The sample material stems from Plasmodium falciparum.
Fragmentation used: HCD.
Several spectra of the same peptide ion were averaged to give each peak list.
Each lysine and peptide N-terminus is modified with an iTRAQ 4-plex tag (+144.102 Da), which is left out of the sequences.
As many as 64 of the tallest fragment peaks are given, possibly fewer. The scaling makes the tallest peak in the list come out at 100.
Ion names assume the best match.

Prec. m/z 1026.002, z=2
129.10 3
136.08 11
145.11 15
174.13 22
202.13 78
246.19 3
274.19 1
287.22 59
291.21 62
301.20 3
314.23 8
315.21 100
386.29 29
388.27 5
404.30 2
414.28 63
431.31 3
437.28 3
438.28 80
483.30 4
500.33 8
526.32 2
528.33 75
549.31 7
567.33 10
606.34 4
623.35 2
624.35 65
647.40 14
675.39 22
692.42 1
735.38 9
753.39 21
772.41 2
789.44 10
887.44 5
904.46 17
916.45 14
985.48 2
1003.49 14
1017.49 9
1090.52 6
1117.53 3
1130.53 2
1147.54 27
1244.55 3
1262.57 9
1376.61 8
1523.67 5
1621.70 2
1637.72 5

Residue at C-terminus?
K, that is, lysine.

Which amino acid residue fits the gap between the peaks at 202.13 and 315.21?
The spacing comes out at 113.08. That corresponds to leucine or isoleucine (L/I), residue mass 113.08.

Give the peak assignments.
315.21,b2
438.28,y2
202.13,b1
528.33,b4
624.35,y4
414.28,b3
291.21,y1
287.22,a2
386.29,a3
1147.54,y9
174.13,a1
675.39,b5
753.39,y5
904.46,b7
145.11,tag ion
647.40,a5
916.45,y6
1003.49,y7
136.08,Imm-Y
567.33,y3
789.44,b6
1262.57,y10
735.38,y5-H2O
1017.49,p-NH3^2
1376.61,y11
500.33,a4
549.31,y3-H2O
1090.52,y8
887.44,b7-NH3
1523.67,y12
1637.72,y13
606.34,y4-H2O
1117.53,b10-H2O
1244.55,y10-H2O
985.48,y7-H2O
772.41,b6-NH3
274.19,y1-NH3

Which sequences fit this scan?
GIVNFNDGSSYEGEFK
Confidence: firm, 99%
Could also be: none found

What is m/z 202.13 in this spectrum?
The ion b1 gives the peak at m/z 202.13; it corresponds to the first residue (G), charge 1+.

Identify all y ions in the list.
y1, y2, y3, y4, y5, y6, y7, y8, y9, y10, y11, y12 and y13.

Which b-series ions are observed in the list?
b1, b2, b3, b4, b5, b6 and b7.